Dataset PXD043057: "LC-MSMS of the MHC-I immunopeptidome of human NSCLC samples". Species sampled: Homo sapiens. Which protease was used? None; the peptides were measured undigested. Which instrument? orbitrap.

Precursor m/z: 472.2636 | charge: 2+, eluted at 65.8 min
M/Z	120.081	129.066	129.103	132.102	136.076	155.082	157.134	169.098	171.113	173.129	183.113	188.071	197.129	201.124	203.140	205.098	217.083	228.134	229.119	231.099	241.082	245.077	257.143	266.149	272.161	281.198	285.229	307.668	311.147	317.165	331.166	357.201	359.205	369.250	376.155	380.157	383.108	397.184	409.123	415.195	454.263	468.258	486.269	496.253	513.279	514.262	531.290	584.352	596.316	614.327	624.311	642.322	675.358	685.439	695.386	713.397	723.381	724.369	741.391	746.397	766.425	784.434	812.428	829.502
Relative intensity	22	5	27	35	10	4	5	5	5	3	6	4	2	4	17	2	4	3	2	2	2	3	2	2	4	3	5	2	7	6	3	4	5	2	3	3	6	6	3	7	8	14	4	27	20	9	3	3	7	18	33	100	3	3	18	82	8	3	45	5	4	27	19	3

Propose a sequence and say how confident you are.
1. EERVQVAL, confident

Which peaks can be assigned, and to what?
132.10 -> y1 | 171.11 -> int(VA) | 203.14 -> y2 | 228.13 -> int(VQ) | 231.10 -> a2 | 241.08 -> b2-H2O | 397.18 -> b3-H2O | 415.20 -> b3 | 486.27 -> a4 | 496.25 -> b4-H2O | 513.28 -> int(ERVQ) | 514.26 -> b4 | 614.33 -> a5 | 624.31 -> b5-H2O | 642.32 -> b5 | 685.44 -> y6 | 713.40 -> a6 | 723.38 -> b6-H2O | 724.37 -> b6-NH3 | 741.39 -> b6 | 784.43 -> a7 | 812.43 -> b7

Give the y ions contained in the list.
y1, y2 and y6.